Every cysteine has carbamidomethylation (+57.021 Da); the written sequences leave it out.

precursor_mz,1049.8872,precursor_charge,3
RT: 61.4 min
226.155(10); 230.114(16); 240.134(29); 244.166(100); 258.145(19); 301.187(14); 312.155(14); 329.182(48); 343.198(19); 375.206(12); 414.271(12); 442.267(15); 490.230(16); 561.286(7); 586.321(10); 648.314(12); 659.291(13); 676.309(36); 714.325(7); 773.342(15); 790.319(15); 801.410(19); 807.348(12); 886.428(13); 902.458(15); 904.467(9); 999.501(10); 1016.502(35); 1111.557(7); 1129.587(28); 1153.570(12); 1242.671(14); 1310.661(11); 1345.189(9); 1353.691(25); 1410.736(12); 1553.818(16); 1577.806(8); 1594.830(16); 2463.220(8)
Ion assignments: {"y2-18": 226.155, "SAA internal": 230.114, "b3-18": 240.134, "y2": 244.166, "b3": 258.145, "a4": 301.187, "PDV internal": 312.155, "b4": 329.182, "SAAI internal": 343.198, "a5": 414.271, "b5": 442.267, "y6": 586.321, "y9": 801.410, "y10": 902.458, "y11": 1016.502, "y12": 1129.587, "y13": 1242.671, "y26-17(2+)": 1345.189, "y26(2+)": 1353.691, "y16": 1553.818, "b15-17": 1577.806, "b15": 1594.830}
Top candidate: VSAAIGTTLLLEHCQPDVIINTGSAGGLDPK, very likely, 90%
PTMs: only the fixed ones; Elemental formula: C136H227N37O46S; Calculated monoisotopic mass: 3146.6282 Da; Error: +3.7 ppm; Precursor neutral mass: 3146.640 Da; Order not shown by the fragments: V1-A3, G6-Q15, P16-V18, G23-A25, G26-D29, P30-K31

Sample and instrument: Species: Photorhabdus laumondii. Enzyme: trypsin. Measured on Q Exactive.